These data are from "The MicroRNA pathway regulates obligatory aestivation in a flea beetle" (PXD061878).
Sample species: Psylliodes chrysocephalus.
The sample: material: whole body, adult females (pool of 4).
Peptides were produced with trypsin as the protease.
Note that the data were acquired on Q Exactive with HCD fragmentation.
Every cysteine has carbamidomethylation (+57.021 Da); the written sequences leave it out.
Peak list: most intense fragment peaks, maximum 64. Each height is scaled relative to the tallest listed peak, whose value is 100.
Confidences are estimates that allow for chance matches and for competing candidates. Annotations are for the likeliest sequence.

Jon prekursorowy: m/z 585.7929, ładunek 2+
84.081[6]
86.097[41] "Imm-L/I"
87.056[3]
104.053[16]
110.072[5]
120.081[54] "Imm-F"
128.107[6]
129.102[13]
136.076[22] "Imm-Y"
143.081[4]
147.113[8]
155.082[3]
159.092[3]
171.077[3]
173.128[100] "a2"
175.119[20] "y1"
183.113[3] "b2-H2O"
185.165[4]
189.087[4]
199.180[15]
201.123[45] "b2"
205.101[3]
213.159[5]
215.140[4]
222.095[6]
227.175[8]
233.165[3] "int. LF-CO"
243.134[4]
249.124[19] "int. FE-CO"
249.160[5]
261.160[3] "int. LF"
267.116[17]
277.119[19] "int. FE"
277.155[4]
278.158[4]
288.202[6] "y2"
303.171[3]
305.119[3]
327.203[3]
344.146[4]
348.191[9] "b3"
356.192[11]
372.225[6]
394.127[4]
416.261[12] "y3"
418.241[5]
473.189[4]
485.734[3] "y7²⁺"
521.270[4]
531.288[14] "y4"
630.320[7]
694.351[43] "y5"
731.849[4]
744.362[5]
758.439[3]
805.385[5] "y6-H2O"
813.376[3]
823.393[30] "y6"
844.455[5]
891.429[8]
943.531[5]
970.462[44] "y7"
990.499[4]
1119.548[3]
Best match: SLFEYDQLR
Reliability: 99%
Modified residues: none | Molecular formula: C53H79N13O17 | Precursor error: -0.4 ppm | Matched intensity: 67% | Bond coverage: 7 of 8 | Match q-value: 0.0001 | Source protein: Inositol polyphosphate-related phosphatase domain-containing protein (PSYICH_LOCUS587, A0A9P0CH28) | Location: 210-218 | Measured neutral mass: 1169.571 Da | Order not shown by the fragments: S1-L2